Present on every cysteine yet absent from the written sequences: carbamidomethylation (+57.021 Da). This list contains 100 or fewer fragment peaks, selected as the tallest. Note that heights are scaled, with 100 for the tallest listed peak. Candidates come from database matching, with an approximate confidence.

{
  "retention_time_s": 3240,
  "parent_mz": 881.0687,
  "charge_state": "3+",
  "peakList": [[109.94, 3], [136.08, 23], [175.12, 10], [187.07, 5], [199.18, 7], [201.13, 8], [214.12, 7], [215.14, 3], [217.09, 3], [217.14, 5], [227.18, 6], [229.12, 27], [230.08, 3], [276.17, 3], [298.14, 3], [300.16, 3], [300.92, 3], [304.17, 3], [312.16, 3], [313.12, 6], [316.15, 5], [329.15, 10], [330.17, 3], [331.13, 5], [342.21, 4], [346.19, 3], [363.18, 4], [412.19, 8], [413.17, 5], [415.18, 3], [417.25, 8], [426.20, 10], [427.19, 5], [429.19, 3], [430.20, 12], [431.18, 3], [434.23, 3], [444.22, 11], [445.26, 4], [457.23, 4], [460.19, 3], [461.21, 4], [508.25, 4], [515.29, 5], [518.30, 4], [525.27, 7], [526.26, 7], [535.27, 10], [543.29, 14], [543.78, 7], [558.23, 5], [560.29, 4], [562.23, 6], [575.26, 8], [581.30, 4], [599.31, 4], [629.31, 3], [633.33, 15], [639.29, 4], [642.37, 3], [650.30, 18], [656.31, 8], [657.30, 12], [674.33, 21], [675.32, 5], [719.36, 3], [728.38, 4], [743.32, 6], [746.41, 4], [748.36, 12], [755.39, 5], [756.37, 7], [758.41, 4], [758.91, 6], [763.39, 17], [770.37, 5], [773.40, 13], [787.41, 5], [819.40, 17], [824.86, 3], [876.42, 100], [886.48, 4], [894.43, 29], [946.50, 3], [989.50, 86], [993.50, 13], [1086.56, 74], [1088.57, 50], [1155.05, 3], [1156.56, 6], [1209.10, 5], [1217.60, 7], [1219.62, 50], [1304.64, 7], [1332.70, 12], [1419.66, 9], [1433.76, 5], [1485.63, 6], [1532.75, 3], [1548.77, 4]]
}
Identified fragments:
175.12,y1
363.18,y3
434.23,y4
535.27,y5
650.30,y6
763.39,y7
894.43,y8
993.50,y9
1156.56,y10
187.07,b2
300.16,b3
426.20,b8^2
1485.63,b13
743.32,b13^2
824.86,b14^2
876.42,y8-H2O
312.16,int IDT-H2O
330.17,int IDT
461.21,int MIDT
136.08,Imm-Y
Suggested sequence: DAIDTPHTFDDQEYVMIDTAGMR
P(correct): 99%
PTMs: none
Calculated monoisotopic mass: 2640.1472 Da
Error: +14.0 ppm
Matched intensity: 27%
From protein: GTPase Der (der, A0A1D2JX04)
Species: Brochothrix thermosphacta
Measured neutral mass: 2640.184 Da
Probably mixed in: VNDTLMVIGADTDIER (2+), giving b2 214.12, y2 304.17, b3 329.15, y3 417.25, b4 430.20, b5 543.29, y5 633.33, b6 674.33, y6 748.36, b7 773.40, y7 819.40, b8 886.48, y9 989.50, y10 1088.57, y11 1219.62, y12 1332.70, y13 1433.76, y14 1548.77

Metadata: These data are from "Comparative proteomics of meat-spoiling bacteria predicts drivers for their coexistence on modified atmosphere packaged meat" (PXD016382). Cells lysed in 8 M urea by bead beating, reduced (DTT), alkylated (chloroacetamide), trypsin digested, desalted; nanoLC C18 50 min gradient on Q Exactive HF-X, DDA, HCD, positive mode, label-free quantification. Experimental condition: material: bacterial cells; medium: meat simulation medium; time: exponential growth phase. The proteins were cleaved with trypsin. The peptide ions were fragmented by HCD; the mass spectrometer was Q Exactive HF-X.